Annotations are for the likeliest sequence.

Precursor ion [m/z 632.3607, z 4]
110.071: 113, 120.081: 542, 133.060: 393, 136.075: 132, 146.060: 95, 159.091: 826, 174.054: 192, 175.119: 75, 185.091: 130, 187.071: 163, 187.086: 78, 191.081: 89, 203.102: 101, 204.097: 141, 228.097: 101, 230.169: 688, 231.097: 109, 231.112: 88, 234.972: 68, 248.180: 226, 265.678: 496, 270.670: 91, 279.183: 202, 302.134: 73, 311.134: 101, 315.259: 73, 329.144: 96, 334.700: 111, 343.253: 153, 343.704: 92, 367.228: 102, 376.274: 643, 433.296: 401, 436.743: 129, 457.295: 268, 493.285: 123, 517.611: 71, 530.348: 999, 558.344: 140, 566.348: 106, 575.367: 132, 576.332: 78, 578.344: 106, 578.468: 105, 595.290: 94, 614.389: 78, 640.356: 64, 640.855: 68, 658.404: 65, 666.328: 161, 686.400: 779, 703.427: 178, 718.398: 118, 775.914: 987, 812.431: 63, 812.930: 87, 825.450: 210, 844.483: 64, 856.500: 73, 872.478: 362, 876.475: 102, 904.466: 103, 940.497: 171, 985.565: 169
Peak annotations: y1 = 376.274; y2 = 433.296; y3 = 530.348; y3(2+) = 265.678; b1 = 367.228; b8(2+) = 640.356; b10(2+) = 718.398; b11(2+) = 775.914; b11(3+) = 517.611; b12(2+) = 825.450; b14-H2O(2+) = 940.497; Imm-H = 110.071; Imm-F = 120.081; Imm-W = 159.091; whole tag = 230.169; b8(2+) M+1 = 640.855
Peptide matches:
1. [TMT6plex]-HIQTLRDWGVDVFTVPGK[TMT6plex] (0.90)
Protein: Bifunctional ligase/repressor BirA (birA, P06709) | Residues: 39-56 | Taxon: Escherichia coli | Measured neutral mass: 2525.414 Da

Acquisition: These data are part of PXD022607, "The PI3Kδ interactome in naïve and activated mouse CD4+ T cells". The biological material was derived from Mus musculus. Conditions of this sample: material: CD4+ T cell blasts; extract: streptavidin affinity purification; mixed: p110δ-AviTag vs control pull-down, unstimulated vs TCR-stimulated. Protein cleavage by trypsin. Peptides were fragmented with HCD and the spectra were recorded on Q Exactive Plus.